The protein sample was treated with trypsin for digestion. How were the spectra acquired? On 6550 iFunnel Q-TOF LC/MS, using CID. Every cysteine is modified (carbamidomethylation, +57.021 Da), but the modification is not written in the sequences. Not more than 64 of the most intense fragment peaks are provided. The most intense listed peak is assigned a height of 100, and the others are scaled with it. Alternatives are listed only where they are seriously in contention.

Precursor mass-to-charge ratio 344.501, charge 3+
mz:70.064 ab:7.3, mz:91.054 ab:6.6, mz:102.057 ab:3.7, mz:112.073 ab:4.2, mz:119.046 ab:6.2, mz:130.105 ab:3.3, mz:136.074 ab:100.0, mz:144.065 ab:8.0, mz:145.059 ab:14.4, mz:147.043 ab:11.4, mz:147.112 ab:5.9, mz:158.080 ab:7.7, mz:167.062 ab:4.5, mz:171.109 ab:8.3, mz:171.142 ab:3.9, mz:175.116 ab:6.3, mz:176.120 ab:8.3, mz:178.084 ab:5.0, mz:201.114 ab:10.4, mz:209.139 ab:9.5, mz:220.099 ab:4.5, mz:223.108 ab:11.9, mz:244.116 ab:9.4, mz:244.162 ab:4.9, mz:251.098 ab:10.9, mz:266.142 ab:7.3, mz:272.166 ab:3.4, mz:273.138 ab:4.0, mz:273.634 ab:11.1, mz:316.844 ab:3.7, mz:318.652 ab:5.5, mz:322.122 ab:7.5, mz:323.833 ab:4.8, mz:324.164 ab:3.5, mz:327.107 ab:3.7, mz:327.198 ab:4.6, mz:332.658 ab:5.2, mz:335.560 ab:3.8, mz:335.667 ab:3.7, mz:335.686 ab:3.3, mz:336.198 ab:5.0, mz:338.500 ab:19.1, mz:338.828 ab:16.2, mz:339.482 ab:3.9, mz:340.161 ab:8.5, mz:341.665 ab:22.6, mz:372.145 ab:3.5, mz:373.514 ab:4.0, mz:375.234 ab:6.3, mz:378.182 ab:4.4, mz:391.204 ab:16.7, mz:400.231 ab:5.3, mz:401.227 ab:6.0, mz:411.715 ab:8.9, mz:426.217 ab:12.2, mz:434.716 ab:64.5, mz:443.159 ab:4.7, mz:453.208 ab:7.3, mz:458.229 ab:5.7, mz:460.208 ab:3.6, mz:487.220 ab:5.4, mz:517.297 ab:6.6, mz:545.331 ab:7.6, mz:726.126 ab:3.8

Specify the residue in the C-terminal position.
Arginine (R)

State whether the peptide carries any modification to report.
Modifications to report: none.

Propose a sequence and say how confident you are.
  YSVHSGPER	99%

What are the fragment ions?
175.116 y1, 201.114 y3^2+, 458.229 y4, 273.138 y5^2+, 341.665 y6^2+, 391.204 y7^2+, 434.716 y8^2+, 251.098 b2, 487.220 b4, 244.116 b4^2+, 332.658 y6-H2O^2+, 223.108 a2, 338.500 precursor-H2O^3+, 338.828 precursor-NH3^3+, 145.059 internal-SG, 324.164 internal-SVH, 70.064 imm P, 136.074 imm Y

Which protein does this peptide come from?
Malate dehydrogenase (L484_018688, W9S9W9, Morus notabilis), residues 29 to 37.